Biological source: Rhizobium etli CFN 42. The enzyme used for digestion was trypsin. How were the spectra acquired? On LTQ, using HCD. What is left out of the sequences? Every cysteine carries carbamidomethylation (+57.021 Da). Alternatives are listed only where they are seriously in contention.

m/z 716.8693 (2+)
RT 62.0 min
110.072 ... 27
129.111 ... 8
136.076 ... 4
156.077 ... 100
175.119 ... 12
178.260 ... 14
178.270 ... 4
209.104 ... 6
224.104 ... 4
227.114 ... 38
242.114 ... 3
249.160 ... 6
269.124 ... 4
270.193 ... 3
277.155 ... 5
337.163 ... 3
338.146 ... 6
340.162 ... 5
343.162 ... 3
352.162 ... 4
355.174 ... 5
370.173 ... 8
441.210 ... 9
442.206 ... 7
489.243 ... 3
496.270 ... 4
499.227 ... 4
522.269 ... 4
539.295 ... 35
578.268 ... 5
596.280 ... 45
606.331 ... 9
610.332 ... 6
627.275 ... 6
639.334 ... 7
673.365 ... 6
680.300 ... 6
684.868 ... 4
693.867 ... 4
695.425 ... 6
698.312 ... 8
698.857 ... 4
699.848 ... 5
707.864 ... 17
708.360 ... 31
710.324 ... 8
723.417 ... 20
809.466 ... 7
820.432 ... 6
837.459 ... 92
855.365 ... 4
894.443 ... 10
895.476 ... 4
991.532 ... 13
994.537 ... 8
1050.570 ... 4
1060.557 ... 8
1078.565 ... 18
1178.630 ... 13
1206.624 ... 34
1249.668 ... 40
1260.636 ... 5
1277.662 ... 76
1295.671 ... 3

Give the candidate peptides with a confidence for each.
1. RLGPDALNPGSQAH 0.99

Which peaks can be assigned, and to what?
156.08: y1+
837.46: b8+
1277.66: b13+
596.28: y6+
1249.67: a13+
227.11: y2+
539.30: b5+
1206.62: b12+
708.36: p-NH3++
110.07: immonium H
723.42: b7+
1078.57: b11+
707.86: p-H2O++
991.53: b10+
1178.63: a12+
894.44: y9+
441.21: PGSQA internal
1060.56: b11-H2O+
710.32: y7+
370.17: PGSQ internal
639.33: b13++
809.47: a8+
442.21: y4+
610.33: b6+
338.15: y3-NH3+
209.10: y2-H2O+
820.43: b8-NH3+
695.43: a7+
1260.64: b13-NH3+
578.27: y6-H2O+
355.17: y3+
496.27: b10++
522.27: b5-NH3+
269.12: NPG internal
499.23: y5+
224.10: PGS-H2O internal
1050.57: a11+
242.11: PGS internal
337.16: y3-H2O+
270.19: b2+